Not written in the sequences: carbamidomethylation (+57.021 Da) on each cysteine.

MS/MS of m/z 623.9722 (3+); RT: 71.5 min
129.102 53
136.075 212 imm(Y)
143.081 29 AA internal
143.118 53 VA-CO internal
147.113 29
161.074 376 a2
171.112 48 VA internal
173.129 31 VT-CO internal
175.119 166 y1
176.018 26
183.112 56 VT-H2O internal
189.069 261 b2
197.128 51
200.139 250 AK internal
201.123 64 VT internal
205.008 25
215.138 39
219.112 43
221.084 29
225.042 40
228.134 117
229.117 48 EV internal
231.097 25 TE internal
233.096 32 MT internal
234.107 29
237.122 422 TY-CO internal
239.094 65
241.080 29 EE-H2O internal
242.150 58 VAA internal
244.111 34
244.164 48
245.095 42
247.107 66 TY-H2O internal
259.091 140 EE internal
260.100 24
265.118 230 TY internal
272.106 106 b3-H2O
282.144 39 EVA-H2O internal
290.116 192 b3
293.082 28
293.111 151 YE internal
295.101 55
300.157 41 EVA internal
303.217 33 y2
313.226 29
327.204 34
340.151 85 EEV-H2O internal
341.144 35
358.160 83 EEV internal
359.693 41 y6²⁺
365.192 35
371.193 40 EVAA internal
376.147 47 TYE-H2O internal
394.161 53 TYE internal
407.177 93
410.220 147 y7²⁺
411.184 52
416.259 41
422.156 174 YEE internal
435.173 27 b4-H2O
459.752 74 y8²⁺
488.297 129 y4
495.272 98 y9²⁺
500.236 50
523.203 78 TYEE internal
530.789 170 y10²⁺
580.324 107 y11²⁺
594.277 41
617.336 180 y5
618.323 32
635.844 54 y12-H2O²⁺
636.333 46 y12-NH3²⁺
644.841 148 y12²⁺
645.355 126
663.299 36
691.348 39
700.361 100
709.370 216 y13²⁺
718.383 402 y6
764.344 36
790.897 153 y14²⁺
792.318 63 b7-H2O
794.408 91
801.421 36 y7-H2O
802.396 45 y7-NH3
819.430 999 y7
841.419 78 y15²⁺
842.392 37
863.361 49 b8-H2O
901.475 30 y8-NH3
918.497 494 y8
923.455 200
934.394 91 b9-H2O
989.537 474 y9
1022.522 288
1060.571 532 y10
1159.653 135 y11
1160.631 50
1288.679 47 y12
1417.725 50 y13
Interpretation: GMTYEEVAAVTTENAKR [high, 99%]
Modifications: none; Molecular formula: C78H128N22O29S; Calculated monoisotopic mass: 1868.8938 Da; Precursor mass error: +0.5 ppm; Bonds covered: 14 of 16; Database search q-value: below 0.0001; Protein match: Metal-dependent DNase (BATR1942_18805, A0ABM5M3G0); Position in protein: 234-250; Organism: Bacillus atrophaeus; Precursor neutral mass: 1868.895 Da; Order not shown by the fragments: G1-M2, N14-A15

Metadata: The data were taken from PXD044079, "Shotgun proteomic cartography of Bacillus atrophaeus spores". Sample source (organism): Bacillus atrophaeus ATCC 9372. Sample conditions: strain: ATCC 9372; material: spores; extract: SDS-PAGE single band, trypsin digest. Peptides were generated by digestion with trypsin. Instrument used: Q Exactive HF.